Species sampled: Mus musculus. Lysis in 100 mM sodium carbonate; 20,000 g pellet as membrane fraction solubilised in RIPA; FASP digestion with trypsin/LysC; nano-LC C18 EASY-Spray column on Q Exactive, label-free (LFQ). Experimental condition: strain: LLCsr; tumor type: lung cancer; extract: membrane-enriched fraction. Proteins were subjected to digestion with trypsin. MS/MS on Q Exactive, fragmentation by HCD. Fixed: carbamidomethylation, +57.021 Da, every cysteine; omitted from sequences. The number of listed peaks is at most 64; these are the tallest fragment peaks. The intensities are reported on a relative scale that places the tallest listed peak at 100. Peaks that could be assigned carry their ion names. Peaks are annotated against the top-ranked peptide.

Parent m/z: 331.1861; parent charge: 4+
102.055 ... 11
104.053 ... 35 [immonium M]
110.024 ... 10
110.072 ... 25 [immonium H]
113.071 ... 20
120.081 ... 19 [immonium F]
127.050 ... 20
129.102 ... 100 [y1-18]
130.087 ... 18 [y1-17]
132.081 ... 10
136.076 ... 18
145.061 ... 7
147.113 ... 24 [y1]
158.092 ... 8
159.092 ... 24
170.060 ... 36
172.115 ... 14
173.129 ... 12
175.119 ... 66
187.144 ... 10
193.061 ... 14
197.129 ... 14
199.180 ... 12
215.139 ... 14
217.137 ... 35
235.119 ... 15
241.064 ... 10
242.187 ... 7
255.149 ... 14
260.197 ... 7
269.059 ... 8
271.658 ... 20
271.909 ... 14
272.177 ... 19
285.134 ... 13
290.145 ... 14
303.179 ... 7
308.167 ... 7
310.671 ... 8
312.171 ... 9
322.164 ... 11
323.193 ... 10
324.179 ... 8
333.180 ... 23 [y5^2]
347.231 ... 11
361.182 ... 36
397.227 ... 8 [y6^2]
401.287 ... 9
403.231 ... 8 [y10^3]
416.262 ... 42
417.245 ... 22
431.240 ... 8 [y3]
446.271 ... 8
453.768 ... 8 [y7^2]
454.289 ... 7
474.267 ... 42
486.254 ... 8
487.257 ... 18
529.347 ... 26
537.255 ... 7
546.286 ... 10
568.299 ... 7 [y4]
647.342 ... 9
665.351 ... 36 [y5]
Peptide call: NGMILKPHFHK
Confidence: high
Runners-up: none in contention
Modifications: none
Molecular formula: C61H96N18O13S
Theoretical neutral mass: 1320.7125 Da
Precursor error: +2.1 ppm
Explained intensity: 28%
Bond coverage: 7 of 10
Protein's organism: Mus musculus
Observed mass: 1320.715 Da